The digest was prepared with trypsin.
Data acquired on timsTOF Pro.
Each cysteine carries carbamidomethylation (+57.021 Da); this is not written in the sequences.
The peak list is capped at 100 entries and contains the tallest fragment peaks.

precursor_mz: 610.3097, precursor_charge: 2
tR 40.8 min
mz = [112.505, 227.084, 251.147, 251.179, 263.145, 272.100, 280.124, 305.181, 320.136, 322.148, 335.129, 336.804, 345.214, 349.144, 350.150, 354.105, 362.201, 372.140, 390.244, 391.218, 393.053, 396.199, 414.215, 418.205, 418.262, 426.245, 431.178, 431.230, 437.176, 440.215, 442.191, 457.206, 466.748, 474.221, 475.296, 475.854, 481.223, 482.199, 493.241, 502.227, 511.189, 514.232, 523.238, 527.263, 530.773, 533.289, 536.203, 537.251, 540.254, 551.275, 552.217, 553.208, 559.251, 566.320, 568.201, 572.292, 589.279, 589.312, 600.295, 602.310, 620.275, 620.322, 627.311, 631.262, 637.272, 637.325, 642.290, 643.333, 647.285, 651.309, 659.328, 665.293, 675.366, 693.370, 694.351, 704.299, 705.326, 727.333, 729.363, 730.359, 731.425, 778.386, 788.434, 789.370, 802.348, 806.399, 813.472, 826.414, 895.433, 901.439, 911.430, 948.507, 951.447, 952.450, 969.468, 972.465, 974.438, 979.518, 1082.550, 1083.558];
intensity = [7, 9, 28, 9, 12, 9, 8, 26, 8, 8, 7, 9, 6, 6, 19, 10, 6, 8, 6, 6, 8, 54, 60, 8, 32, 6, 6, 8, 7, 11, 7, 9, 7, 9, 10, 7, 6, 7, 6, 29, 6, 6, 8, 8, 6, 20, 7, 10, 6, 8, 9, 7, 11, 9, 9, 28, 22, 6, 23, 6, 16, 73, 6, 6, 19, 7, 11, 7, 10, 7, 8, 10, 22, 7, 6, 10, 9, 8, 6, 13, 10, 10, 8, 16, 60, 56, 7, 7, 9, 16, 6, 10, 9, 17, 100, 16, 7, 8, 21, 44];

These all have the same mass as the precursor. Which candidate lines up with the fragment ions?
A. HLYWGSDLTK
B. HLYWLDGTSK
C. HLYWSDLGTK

Candidate C.

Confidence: high
Labelled peaks:
* 969.468 = y8
* 620.322 = y6
* 802.348 = b6
* 414.215 = b3
* 806.399 = y7
* 396.199 = b3-H2O
* 418.262 = y4
* 502.227 = internal-WSDL
* 572.292 = a4
* 251.147 = b2
* 305.181 = y3
* 600.295 = b4
* 1082.550 = y9
* 533.289 = y5
* 350.150 = internal-YW
* 952.450 = y8-NH3
* 972.465 = b8
* 789.370 = y7-NH3
* 537.251 = b9 2+
* 951.447 = y8-H2O
* 602.310 = y6-H2O